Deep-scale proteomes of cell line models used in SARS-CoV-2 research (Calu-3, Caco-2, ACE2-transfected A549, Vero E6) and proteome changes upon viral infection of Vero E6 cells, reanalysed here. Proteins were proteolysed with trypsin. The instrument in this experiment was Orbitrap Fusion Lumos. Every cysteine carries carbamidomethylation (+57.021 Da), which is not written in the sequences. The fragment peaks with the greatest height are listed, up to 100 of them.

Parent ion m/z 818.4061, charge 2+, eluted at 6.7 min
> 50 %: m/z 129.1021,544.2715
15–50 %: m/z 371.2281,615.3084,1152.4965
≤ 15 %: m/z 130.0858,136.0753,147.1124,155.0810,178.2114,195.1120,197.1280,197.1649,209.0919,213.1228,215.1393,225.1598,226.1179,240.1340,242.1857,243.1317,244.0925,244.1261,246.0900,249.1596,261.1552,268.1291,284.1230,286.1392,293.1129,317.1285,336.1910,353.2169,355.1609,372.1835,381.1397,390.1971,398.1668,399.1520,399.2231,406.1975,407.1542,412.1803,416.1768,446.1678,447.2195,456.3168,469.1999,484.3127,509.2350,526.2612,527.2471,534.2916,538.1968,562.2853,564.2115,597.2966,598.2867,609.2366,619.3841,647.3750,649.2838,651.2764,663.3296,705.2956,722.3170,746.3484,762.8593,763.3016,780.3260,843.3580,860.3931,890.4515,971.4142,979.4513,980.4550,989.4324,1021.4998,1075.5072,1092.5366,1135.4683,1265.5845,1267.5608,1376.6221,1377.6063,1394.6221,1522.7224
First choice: LKEIYENMAPGENK - secure
Mods: none; Calculated monoisotopic mass: 1634.7974 Da; Mass error: +0.1 ppm; Order not shown by the fragments: none
Fragment assignments: 129.1021: y1-H2O; 130.0858: y1-NH3; 136.0753: imm. Y; 147.1124: y1; 155.0810: PG internal; 215.1393: EI-CO internal; 225.1598: b2-NH3; 226.1179: APG internal; 242.1857: b2; 243.1317: EI internal; 244.0925: EN internal; 244.1261: y2-NH3; 246.0900: NM internal; 261.1552: y2; 284.1230: PGE internal; 293.1129: YE internal; 317.1285: NMA internal; 353.2169: b3-H2O; 355.1609: APGE internal; 371.2281: b3; 372.1835: y3-H2O; 390.1971: y3; 398.1668: PGEN internal; 406.1975: EIY internal; 407.1542: YEN internal; 446.1678: ENMA internal; 447.2195: y4; 456.3168: a4; 484.3127: b4; 526.2612: y5-H2O; 527.2471: y5-NH3; 534.2916: KEIY internal; 538.1968: YENM internal; 544.2715: y5; 597.2966: y6-H2O; 598.2867: y6-NH3; 615.3084: y6; 619.3841: a5; 647.3750: b5; 746.3484: y7; 843.3580: y8-NH3; 860.3931: y8; 890.4515: b7; 971.4142: y9-H2O; 989.4324: y9; 1021.4998: b8; 1075.5072: b9-NH3; 1092.5366: b9; 1135.4683: y10-NH3; 1152.4965: y10; 1265.5845: y11; 1376.6221: y12-H2O; 1377.6063: y12-NH3; 1394.6221: y12; 1522.7224: y13